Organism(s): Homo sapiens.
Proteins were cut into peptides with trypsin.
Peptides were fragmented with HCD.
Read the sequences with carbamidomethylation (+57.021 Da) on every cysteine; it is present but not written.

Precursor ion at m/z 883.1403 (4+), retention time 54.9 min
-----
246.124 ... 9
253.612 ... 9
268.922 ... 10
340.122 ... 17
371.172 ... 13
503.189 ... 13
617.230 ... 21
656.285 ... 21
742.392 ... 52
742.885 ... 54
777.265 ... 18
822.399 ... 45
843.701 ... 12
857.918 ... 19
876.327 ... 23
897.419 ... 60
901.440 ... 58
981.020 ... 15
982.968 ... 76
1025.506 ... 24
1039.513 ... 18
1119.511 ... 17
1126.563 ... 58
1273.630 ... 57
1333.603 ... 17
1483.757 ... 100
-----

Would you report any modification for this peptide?
No, none.

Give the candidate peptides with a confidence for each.
SDHYNCVSSGGQCLYSACPIFTKIQGTCYR
Est. probability: 0.99
Close rivals: none found

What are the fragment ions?
- y_12+, 1483.757
- y_16++, 982.968
- y_7+, 897.419
- y_9+, 1126.563
- y_15++, 901.440
- y_10+, 1273.630
- y_12++, 742.392
- y_13++, 822.399
- y_8+, 1025.506
- b_7+, 876.327
- b_5+, 617.230
- y_5+, 656.285
- y_14++, 857.918
- y_17++, 1039.513
- b_6+, 777.265
- b_3+, 340.122
- y_18++, 1119.511
- CPI internal, 371.172
- b_4+, 503.189

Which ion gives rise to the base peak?
m/z 1483.757 is labelled y_12+, which refers to the last 12 residues (PIFTKIQGTCYR), charge 1+.

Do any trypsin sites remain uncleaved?
1 missed: after K23.

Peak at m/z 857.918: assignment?
That's y_14++ at m/z 857.918, in other words the last 14 residues (ACPIFTKIQGTCYR), charge 2+.